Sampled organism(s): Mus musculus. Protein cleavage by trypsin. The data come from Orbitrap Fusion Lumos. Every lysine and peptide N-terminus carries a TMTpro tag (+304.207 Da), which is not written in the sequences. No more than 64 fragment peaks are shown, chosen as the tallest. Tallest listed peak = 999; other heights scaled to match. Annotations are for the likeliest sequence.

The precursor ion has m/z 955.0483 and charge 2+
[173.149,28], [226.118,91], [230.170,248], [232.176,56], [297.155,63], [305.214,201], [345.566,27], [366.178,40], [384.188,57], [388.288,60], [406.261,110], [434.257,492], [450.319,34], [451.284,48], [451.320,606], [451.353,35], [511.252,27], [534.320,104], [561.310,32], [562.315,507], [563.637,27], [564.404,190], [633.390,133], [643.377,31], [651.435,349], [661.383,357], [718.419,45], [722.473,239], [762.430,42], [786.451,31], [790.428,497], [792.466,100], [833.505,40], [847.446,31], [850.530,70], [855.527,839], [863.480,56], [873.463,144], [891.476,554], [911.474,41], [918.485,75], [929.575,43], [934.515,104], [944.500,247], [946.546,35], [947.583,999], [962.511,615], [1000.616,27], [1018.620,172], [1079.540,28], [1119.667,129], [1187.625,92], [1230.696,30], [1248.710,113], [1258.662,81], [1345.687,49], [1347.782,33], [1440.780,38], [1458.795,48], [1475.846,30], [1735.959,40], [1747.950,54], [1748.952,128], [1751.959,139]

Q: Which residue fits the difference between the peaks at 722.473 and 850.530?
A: That is a gap of 128.057, so it matches glutamine (Q) (residue mass 128.059).

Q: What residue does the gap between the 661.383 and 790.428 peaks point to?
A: Here the gap is 129.045, a match for glutamate (E) with its residue mass of 129.043.

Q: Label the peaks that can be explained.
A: y1 at 451.320, y2 at 564.404, y3 at 651.435, y4 at 722.473, y5 at 850.530, y6 at 947.583, y7 at 1018.620, y8 at 1119.667, y9 at 1248.710, y10 at 1347.782, y11 at 1475.846, b1 at 434.257, b2 at 562.315, b3 at 661.383, b4 at 790.428, b5 at 891.476, b6 at 962.511, b8 at 1187.625, b9 at 1258.662, b10 at 1345.687, y5-NH3 at 833.505, y6-H2O at 929.575, y7-H2O at 1000.616, y9-H2O at 1230.696, b3-H2O at 643.377, b5-H2O at 873.463, b6-H2O at 944.500, a1 at 406.261, a2 at 534.320, a3 at 633.390, a4 at 762.430, a5 at 863.480, a6 at 934.515, internal PQ at 226.118, internal APQ at 297.155, internal PQAS at 384.188, intact tag at 305.214

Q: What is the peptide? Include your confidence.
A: EQVETAPQASLK, probability 0.99